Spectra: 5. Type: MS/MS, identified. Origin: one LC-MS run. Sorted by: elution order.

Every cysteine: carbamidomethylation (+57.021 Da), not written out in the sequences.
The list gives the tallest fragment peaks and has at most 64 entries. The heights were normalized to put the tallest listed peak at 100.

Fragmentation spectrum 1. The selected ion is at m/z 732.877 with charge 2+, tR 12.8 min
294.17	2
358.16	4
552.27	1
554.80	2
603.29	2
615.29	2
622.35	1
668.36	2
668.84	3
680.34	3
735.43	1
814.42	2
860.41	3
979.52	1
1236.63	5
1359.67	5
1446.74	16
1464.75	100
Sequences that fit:
1. EVEKEDIKAEFK: 0.90
Modifications: none
Monoisotopic mass: 1463.7508 Da
Observed mass: 1463.739 Da
What each peak is: y_2 294.17 | y_5 622.35 | y_6 735.43 | y_8 979.52 | y_10 1236.63 | y_11++ 668.36 | b_3 358.16 | b_5 615.29 | precursor 1464.75

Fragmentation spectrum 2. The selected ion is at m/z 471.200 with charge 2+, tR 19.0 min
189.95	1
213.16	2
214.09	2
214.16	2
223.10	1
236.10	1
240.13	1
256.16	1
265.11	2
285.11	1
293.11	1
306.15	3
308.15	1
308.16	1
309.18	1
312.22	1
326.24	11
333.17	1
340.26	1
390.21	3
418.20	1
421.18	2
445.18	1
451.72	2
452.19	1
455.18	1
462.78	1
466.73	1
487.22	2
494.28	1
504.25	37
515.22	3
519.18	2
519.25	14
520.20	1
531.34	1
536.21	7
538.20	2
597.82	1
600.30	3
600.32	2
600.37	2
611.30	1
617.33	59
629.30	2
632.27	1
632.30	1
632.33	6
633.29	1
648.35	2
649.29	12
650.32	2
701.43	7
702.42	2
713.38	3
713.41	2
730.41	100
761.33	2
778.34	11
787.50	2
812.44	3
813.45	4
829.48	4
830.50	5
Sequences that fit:
1. YEIDDMR: 0.90
Modifications: none
Monoisotopic mass: 940.3960 Da
Observed mass: 940.385 Da
What each peak is: y_2 306.15 | y_3 421.18 | y_4 536.21 | y_5 649.29 | y_6 778.34 | b_2 293.11 | y_4-NH3 519.18 | y_5-NH3 632.27 | a_2 265.11

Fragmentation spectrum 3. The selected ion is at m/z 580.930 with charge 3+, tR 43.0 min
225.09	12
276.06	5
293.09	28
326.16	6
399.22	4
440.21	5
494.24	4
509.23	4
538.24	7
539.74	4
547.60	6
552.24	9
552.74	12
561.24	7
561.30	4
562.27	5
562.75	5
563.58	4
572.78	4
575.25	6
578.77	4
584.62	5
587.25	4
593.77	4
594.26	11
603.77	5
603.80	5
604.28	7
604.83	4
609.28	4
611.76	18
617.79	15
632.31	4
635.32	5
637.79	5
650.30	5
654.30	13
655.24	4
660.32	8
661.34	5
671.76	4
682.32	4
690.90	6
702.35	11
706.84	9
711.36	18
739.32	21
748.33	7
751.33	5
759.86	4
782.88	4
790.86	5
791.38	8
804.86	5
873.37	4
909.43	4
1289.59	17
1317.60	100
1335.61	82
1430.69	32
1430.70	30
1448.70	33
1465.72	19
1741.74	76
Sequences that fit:
1. SHFFDKETELTICN: 0.90
Modifications: only the fixed ones
Monoisotopic mass: 1739.7825 Da
Observed mass: 1739.768 Da
What each peak is: y_2 293.09 | b_9++ 561.24 | b_10++ 617.79 | b_11 1335.61 | b_12 1448.70 | b_13++ 804.86 | y_2-NH3 276.06 | b_7-H2O 873.37 | b_9-H2O++ 552.24 | b_11-H2O 1317.60 | b_12-H2O 1430.70 | b_9-H2O++ isotope 552.74

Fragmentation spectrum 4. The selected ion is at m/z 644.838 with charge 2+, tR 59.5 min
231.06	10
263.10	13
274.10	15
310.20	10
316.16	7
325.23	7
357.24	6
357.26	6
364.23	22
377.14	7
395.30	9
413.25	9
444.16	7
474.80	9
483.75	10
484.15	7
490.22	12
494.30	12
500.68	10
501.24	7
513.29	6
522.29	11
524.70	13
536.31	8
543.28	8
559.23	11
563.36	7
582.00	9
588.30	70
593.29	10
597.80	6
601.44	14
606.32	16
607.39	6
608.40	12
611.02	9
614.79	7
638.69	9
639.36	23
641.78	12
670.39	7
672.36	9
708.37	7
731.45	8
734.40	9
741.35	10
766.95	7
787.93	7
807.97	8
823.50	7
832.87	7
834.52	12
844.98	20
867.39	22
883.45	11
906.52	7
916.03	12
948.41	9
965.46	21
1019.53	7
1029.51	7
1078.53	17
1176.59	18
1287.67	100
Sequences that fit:
1. LPIVDDDFNLK: 0.90
Modifications: none
Monoisotopic mass: 1287.6711 Da
Observed mass: 1287.661 Da
What each peak is: y_8 965.46 | y_9 1078.53 | y_10++ 588.30 | b_9 1029.51 | y_8-NH3 948.41

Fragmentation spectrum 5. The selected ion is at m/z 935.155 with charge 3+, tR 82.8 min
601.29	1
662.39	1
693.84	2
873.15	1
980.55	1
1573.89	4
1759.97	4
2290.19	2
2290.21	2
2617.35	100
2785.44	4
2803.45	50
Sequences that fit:
1. SVPTEQSDLSSVRPPYAVLDNFILR: 0.90
Modifications: none
Monoisotopic mass: 2802.4552 Da
Observed mass: 2802.443 Da
What each peak is: y_5 662.39 | y_13 1573.89 | y_15 1759.97 | y_17++ 980.55 | y_20 2290.21 | y_23 2617.35 | b_13++ 693.84 | precursor 2803.45

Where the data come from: Cleavage enzyme: trypsin.